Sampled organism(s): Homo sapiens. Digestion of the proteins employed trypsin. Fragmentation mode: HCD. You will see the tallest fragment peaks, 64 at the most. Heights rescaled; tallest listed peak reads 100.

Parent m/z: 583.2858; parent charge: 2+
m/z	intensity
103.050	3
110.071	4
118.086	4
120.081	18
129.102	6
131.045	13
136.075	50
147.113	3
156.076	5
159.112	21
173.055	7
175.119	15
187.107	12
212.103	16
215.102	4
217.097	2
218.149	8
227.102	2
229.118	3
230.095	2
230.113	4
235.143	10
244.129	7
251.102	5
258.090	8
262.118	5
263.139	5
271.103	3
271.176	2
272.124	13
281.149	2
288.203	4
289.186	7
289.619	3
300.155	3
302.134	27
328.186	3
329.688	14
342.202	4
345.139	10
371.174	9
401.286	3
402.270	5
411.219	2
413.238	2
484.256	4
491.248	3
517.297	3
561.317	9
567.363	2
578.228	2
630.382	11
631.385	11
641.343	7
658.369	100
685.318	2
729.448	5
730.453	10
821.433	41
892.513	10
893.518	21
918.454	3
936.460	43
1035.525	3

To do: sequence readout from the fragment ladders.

For the precursor at m/z 583.2858 in charge state 2+, the neutral mass is 1164.557 Da.

y series | from C-terminus | start H2O + H+ (19.018):
y1 175.119: +156.101 = R
y2 288.203: +113.084 = L/I
y3 401.286: +113.083 = L/I
y4 561.317: +160.031 = C(+57.02)
y5 658.369: +97.052 = P
y6 821.433: +163.064 = Y
y7 936.460: +115.027 = D
y8 1035.525: +99.065 = V
Delta (MH+ - last y): 130.04 = S with the terminal +43.01

b ladder, read from the N-terminal end, beginning with a proton (1.007):
b1 131.045: +130.038 = S with the terminal +43.01
b2 230.113: +99.068 = V
b3 345.139: +115.026 = D

The matched sequence, (carb)-SVDYPC(cam)LLR, has a theoretical mass of 1164.560 Da. These steps cannot tell L from I.

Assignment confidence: 99%
Assigned peaks: 103.050 (a1), 131.045 (b1), 136.075 (immonium Y), 175.119 (y1), 187.107 (internal-VD-28), 212.103 (b2-18), 215.102 (internal-VD), 230.095 (internal-PC(cam)-28), 230.113 (b2), 258.090 (internal-PC(cam)), 271.176 (y2-17), 288.203 (y2), 329.688 (y5^2), 345.139 (b3), 371.174 (internal-PC(cam)L), 401.286 (y3), 411.219 (y6^2), 484.256 (internal-PC(cam)LL), 561.317 (y4), 641.343 (y5-17), 658.369 (y5), 821.433 (y6), 918.454 (y7-18), 936.460 (y7), 1035.525 (y8)